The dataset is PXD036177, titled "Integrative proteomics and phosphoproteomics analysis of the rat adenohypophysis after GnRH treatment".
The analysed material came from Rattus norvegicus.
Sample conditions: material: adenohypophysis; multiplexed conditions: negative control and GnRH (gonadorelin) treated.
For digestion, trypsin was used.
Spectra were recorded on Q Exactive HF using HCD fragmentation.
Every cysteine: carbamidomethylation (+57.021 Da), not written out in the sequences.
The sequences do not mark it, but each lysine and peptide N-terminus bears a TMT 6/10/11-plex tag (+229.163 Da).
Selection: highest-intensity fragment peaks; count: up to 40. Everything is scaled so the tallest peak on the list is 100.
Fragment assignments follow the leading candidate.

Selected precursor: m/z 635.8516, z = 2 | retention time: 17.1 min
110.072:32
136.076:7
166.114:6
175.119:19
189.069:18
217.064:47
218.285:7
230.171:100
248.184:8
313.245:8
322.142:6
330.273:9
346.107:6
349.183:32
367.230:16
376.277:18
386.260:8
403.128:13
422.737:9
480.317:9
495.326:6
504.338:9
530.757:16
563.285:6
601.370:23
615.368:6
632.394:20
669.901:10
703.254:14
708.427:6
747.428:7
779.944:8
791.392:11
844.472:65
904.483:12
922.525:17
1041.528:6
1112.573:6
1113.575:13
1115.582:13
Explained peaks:
* 110.07 = immonium H
* 175.12 = y1
* 230.17 = intact tag
* 349.18 = y3
* 367.23 = b1
* 480.32 = b2
* 563.29 = y5
* 708.43 = b4
* 791.39 = y7
* 904.48 = y8
* 922.53 = b6
Putative peptide: HLVEVDSSR
P(correct): 99%
PTMs: only the fixed ones | Matched intensity: 40% | Bond coverage: 5 of 8 | Source protein: Lamin B2 (Lmnb2, D3ZLC1) | Neutral mass: 1269.689 Da